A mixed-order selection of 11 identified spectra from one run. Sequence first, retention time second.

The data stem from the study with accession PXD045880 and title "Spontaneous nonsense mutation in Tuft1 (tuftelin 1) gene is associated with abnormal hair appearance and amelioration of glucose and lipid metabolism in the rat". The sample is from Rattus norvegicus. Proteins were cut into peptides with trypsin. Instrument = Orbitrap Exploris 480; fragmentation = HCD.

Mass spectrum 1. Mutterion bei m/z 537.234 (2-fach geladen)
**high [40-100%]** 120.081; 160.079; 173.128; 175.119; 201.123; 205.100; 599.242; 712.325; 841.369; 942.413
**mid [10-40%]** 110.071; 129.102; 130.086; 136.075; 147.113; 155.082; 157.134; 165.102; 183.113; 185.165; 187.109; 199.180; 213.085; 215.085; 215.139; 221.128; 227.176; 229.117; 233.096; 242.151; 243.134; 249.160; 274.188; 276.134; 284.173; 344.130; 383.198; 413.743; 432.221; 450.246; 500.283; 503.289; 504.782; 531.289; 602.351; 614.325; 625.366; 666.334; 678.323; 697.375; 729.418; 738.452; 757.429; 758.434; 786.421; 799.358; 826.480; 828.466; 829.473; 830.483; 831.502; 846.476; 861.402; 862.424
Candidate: MTELC[+45.9877]FQR - very strong, 99%
Fragment assignments: imm(F) = 120.08, y1 = 175.12, a2 = 205.10, b2-H2O = 215.09, b2 = 233.10, b3-H2O = 344.13, y3 = 450.25, y4 = 599.24, y5 = 712.33, y6 = 841.37, y7 = 942.41
Recorded at 67.5 min

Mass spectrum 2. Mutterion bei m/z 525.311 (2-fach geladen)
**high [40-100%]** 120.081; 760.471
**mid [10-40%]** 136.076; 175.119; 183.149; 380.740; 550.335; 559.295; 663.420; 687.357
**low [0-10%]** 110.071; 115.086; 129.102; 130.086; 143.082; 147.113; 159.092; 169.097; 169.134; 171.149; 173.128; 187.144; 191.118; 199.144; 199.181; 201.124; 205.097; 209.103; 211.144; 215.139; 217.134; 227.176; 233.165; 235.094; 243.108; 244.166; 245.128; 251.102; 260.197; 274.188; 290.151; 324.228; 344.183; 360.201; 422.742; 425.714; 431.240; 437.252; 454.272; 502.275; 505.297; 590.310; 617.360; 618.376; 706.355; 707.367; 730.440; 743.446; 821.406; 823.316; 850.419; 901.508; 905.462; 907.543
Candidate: AAFPLLYVR - very strong, 99%
Fragment assignments: a2 = 115.09, imm(F) = 120.08, imm(Y) = 136.08, b2 = 143.08, y1 = 175.12, PL-CO internal = 183.15, LL-CO internal = 199.18, PL internal = 211.14, FP-CO internal = 217.13, LL internal = 227.18, FP internal = 245.13, y2 = 274.19, b3 = 290.15, PLL internal = 324.23, y6^2+ = 380.74, y3 = 437.25, y7^2+ = 454.27, y4 = 550.34, y5 = 663.42, y6-NH3 = 743.45, y6 = 760.47, y7 = 907.54
Recorded at 90.3 min

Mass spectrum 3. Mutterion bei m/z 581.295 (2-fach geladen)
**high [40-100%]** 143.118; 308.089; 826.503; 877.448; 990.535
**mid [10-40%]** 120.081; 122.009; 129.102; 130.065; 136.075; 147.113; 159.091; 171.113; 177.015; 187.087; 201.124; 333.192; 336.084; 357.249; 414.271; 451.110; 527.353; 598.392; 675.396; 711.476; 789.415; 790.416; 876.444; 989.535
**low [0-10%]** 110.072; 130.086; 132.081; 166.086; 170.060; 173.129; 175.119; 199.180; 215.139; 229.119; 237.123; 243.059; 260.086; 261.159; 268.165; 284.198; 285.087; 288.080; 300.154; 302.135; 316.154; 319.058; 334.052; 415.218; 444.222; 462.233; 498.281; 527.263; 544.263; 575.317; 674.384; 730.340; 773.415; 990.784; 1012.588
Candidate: C[+45.9877]WDIALGPLK - very strong, 99%
Fragment assignments: a1 = 122.01, y1-H2O = 129.10, y1-NH3 = 130.09, y1 = 147.11, imm(W) = 159.09, LGP internal = 268.17, DIA internal = 300.15, a2 = 308.09, b2 = 336.08, y3 = 357.25, y4 = 414.27, b3 = 451.11, y9-NH3^2+ = 498.28, y5 = 527.35, y6 = 598.39, y7 = 711.48, y8 = 826.50, y9 = 1012.59
Apparently also in the isolation window: GIISDVLEWK, charge 2, m/z 580.32; its peaks: b2 = 171.11, b3 = 284.20, y2 = 333.19, y3 = 462.23, y4 = 575.32, y5 = 674.38, y6 = 789.42, y7 = 876.44, y8 = 989.54
Recorded at 101.9 min

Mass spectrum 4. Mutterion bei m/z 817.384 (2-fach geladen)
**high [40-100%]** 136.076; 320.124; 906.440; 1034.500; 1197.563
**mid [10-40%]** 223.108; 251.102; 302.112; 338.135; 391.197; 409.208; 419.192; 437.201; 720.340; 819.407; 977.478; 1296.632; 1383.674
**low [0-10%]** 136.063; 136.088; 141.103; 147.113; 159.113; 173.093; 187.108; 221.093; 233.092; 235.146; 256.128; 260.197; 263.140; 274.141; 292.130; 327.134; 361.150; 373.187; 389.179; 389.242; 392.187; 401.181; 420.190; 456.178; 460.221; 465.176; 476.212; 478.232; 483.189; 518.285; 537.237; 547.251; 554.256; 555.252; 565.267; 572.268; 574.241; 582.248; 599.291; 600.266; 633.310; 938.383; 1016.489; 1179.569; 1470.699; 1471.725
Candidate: YSSVYGASVSDEELK - very strong, 99%
Fragment assignments: imm(Y) = 136.08, y1 = 147.11, SV-CO internal = 159.11, SV internal = 187.11, YG internal = 221.09, a2 = 223.11, b2-H2O = 233.09, VY-CO internal = 235.15, b2 = 251.10, SSV-H2O internal = 256.13, y2 = 260.20, VY internal = 263.14, SSV internal = 274.14, YGA internal = 292.13, b3-H2O = 320.12, b3 = 338.14, y3 = 389.24, VYGA internal = 391.20, a4 = 409.21, b4-H2O = 419.19, b4 = 437.20, y4 = 518.29, a5 = 572.27, y11^2+ = 599.29, b5 = 600.27, y5 = 633.31, y6 = 720.34, y7 = 819.41, y8 = 906.44, y9 = 977.48, y10-H2O = 1016.49, y10 = 1034.50, y11 = 1197.56, y12 = 1296.63, y13 = 1383.67, y14 = 1470.70
Recorded at 56.7 min

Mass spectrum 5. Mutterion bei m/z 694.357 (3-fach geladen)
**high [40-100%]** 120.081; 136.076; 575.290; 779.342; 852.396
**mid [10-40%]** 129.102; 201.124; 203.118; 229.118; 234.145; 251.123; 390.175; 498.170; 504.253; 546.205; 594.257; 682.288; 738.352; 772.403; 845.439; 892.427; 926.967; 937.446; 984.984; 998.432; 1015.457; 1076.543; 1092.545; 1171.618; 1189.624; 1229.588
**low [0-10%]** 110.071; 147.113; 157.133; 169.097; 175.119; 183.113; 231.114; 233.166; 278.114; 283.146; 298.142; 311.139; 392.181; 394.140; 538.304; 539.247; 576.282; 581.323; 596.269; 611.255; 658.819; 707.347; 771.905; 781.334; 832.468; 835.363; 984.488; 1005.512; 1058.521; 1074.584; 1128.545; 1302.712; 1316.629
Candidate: LDYFLLSHSLLPALC[+45.9877]DSK - very strong, 99%
Fragment assignments: imm(H) = 110.07, imm(F) = 120.08, y1-H2O = 129.10, imm(Y) = 136.08, y1 = 147.11, PA internal = 169.10, a2 = 201.12, b2 = 229.12, y2 = 234.15, YF-CO internal = 283.15, YF internal = 311.14, y7^2+ = 390.18, b3 = 392.18, y4 = 498.17, b4 = 539.25, PALC[+45.9877]D internal = 546.21, y5 = 611.26, y12^2+ = 658.82, y6 = 682.29, y14^2+ = 771.91, y14^2+ 13C = 772.40, y7 = 779.34, y15^2+ = 845.44, y8 = 892.43, y16^2+ = 926.97, y17^2+ = 984.49, y17^2+ 13C = 984.98, y9 = 1005.51, b9-H2O = 1058.52, b9 = 1076.54, y10 = 1092.55, b10-H2O = 1171.62, b10 = 1189.62, y11 = 1229.59, b11 = 1302.71, y12 = 1316.63
Recorded at 128.5 min

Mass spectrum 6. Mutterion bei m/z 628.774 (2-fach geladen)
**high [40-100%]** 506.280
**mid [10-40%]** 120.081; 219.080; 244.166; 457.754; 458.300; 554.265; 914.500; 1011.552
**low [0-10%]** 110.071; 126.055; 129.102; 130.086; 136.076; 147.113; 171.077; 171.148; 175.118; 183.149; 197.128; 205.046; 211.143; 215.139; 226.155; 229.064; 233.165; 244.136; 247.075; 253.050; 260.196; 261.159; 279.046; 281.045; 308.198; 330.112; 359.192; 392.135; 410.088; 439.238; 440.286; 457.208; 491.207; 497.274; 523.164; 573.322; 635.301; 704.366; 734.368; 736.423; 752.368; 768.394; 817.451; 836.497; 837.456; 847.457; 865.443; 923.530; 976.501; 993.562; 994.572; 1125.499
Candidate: MC[+45.9877]EIVFEDPK - very strong, 99%
Fragment assignments: imm(F) = 120.08, y1-H2O = 129.10, y1-NH3 = 130.09, y1 = 147.11, y2-H2O = 226.16, y2 = 244.17, a2 = 253.05, b2 = 281.05, y3 = 359.19, b3 = 410.09, b4 = 523.16, y5 = 635.30, y6 = 734.37, y7 = 847.46, y8 = 976.50, y9 = 1125.50
Recorded at 88.2 min

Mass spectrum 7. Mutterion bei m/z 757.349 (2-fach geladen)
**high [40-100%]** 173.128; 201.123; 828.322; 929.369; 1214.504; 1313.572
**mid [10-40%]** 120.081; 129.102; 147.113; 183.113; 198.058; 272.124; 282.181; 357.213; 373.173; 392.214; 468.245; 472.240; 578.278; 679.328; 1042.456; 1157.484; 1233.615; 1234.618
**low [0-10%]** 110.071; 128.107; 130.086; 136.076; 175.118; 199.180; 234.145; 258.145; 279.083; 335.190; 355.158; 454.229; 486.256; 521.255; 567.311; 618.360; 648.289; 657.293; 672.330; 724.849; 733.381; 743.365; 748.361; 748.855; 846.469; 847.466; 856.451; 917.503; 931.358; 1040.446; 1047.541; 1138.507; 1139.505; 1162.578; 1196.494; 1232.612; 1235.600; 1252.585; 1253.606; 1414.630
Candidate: VTVGDITC[+45.9877]TGEGTSK - very strong, 99%
Fragment assignments: y1-H2O = 129.10, y1-NH3 = 130.09, y1 = 147.11, a2 = 173.13, b2-H2O = 183.11, b2 = 201.12, y2 = 234.15, TVG internal = 258.15, VGD internal = 272.12, b3-H2O = 282.18, y3 = 335.19, b4 = 357.21, TVGD internal = 373.17, y4 = 392.21, b5-H2O = 454.23, b5 = 472.24, y5 = 521.26, b6-H2O = 567.31, y6 = 578.28, y13-H2O^2+ = 648.29, y13^2+ = 657.29, y7 = 679.33, y8 = 828.32, y9 = 929.37, y10 = 1042.46, y11 = 1157.48, y12-H2O = 1196.49, y12 = 1214.50, y13 = 1313.57, y14 = 1414.63
Apparently also in the isolation window: M[+15.9949]MADEALDSGLVSR, charge 2, m/z 755.85; its peaks: y1 = 175.12, b2 = 279.08, y6 = 618.36, y7 = 733.38, y8 = 846.47, y9 = 917.50, y12 = 1232.61
Recorded at 64.9 min

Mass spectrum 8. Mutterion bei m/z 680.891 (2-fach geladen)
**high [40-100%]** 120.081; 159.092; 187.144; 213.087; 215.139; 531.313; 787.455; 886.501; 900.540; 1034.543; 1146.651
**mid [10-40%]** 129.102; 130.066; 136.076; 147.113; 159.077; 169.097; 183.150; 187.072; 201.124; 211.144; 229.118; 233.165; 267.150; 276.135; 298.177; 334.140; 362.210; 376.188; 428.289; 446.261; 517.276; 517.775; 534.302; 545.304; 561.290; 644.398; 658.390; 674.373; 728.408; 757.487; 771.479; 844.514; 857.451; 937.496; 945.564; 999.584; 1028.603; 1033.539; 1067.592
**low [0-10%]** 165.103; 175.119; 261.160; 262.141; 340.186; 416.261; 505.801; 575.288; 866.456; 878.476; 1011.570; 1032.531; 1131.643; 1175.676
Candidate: TIFLDLIELQR - strong, 90%
Fragment assignments: imm(F) = 120.08, y1 = 175.12, a2 = 187.14, b2 = 215.14, b3 = 362.21, FLD internal = 376.19, y3 = 416.26, y4 = 545.30, y5 = 658.39, y6 = 771.48, y7 = 886.50, y8 = 999.58, y9 = 1146.65
Recorded at 117.2 min

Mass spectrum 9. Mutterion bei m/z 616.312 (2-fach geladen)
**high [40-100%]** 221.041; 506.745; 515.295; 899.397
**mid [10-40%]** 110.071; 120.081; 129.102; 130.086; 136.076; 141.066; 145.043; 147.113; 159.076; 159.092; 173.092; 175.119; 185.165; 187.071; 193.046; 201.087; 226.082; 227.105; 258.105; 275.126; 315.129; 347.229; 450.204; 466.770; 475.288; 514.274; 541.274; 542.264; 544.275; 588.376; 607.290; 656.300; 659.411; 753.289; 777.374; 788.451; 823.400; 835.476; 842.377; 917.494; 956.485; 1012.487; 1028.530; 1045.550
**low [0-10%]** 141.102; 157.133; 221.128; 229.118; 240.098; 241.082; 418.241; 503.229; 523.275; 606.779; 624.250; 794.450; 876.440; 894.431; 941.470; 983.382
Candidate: GEQEEALQSLK - very strong, 99%
Fragment assignments: y1-H2O = 129.10, y1-NH3 = 130.09, y1 = 147.11, a2 = 159.08, b2 = 187.07, b3 = 315.13, y3 = 347.23, y4 = 475.29, y9-H2O^2+ = 514.27, y9^2+ = 523.28, y5 = 588.38, y6 = 659.41, y7 = 788.45, y8 = 917.49, y9-NH3 = 1028.53, y9 = 1045.55
Apparently also in the isolation window: C[+45.9877]ALGWDHQEK, charge 2, m/z 616.76; its peaks: b2 = 221.04, y4 = 541.27, y5 = 656.30, y6 = 842.38, y7 = 899.40, y8 = 1012.49
Recorded at 43.1 min

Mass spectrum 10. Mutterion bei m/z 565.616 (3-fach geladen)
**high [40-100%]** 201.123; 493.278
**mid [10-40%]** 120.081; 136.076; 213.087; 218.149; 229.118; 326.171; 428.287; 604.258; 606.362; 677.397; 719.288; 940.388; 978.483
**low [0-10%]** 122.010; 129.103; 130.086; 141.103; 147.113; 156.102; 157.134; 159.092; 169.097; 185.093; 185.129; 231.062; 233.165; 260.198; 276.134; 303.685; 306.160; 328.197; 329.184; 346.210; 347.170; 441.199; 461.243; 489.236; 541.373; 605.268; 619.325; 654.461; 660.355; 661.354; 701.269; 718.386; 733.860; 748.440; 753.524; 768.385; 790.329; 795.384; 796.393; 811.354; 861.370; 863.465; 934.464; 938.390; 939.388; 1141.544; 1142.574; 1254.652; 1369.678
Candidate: DIPDLYDDAAIFQAK - very strong, 99%
Fragment assignments: imm(F) = 120.08, y1-H2O = 129.10, y1-NH3 = 130.09, imm(Y) = 136.08, y1 = 147.11, AI-CO internal = 157.13, PD-CO internal = 185.09, AI internal = 185.13, a2 = 201.12, PD internal = 213.09, y2 = 218.15, b2 = 229.12, DD internal = 231.06, FQ internal = 276.13, y5^2+ = 303.69, b3 = 326.17, y3-H2O = 328.20, y3-NH3 = 329.18, y3 = 346.21, FQA internal = 347.17, b4 = 441.20, PDLY internal = 489.24, y4 = 493.28, PDLYD internal = 604.26, y5 = 606.36, y6 = 677.40, PDLYDD internal = 719.29, y13^2+ = 733.86, y7 = 748.44, y8 = 863.47, y9 = 978.48, y10 = 1141.54, y11 = 1254.65, y12 = 1369.68
Apparently also in the isolation window: RFGLEGC[+45.9877]EVLIPALK, charge 3, m/z 564.31; its peaks: y2 = 260.20, y4 = 428.29, y5 = 541.37, y7 = 753.52, b8 = 938.39
Recorded at 111.1 min

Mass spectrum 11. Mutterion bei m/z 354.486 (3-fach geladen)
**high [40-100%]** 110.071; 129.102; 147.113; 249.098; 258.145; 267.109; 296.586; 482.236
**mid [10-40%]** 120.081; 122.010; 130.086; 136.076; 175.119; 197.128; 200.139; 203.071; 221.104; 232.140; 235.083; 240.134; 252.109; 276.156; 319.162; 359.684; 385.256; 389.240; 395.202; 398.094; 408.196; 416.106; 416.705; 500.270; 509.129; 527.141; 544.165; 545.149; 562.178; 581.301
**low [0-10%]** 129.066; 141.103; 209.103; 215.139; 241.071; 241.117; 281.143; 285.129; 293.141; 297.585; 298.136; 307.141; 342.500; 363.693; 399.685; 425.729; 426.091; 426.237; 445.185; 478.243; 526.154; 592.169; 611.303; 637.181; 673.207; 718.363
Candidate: EHC[+45.9877]EQLEK - very strong, 99%
Fragment assignments: imm(H) = 110.07, y1-H2O = 129.10, y1-NH3 = 130.09, y1 = 147.11, b2-H2O = 249.10, y2-H2O = 258.15, b2 = 267.11, y2 = 276.16, y3 = 389.24, b3-H2O = 398.09, b3 = 416.11, y4-NH3 = 500.27, b4-H2O = 527.14, HC[+45.9877]EQ internal = 544.17, b4 = 545.15, b5 = 673.21
Apparently also in the isolation window: NLNHVSYGR, charge 3, m/z 353.85; its peaks: y1 = 175.12, y2 = 232.14, y3 = 395.20, y4 = 482.24, y5 = 581.30, y6 = 718.36
Recorded at 23.1 min